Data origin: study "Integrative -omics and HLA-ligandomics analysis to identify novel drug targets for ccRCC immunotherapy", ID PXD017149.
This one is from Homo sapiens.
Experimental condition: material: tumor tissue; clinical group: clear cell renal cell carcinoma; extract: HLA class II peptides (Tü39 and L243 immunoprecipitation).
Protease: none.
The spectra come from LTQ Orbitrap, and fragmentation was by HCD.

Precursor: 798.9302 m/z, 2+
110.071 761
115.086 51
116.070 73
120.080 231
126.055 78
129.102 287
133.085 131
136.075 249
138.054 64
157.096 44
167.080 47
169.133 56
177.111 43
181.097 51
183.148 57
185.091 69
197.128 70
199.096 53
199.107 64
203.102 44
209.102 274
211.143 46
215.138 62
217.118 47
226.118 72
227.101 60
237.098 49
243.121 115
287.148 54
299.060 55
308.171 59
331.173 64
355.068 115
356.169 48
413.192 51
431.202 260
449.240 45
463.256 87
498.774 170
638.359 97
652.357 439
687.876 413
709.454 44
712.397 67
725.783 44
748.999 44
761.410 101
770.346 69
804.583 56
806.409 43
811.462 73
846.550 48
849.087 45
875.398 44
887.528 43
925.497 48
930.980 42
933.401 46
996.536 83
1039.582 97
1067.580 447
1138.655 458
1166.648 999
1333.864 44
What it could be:
1. VDREVIVNAAVHAFG, probability 99%
Modified residues: none
Mass error: +2.4 ppm
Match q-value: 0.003
Species: Homo sapiens
Measured neutral mass: 1595.846 Da
Order not shown by the fragments: V1-I6
Fragment annotation: {"110.071": "immonium H", "120.080": "immonium F", "209.102": "internal-HA", "308.171": "internal-AVH", "356.169": "internal-HAF", "413.192": "y4-H2O", "431.202": "y4", "463.256": "b8²⁺", "498.774": "b9²⁺", "652.357": "b12²⁺", "687.876": "b13²⁺", "712.397": "b6", "761.410": "b14²⁺", "811.462": "b7", "925.497": "b8", "996.536": "b9", "1039.582": "a10", "1067.580": "b10", "1138.655": "a11", "1166.648": "b11"}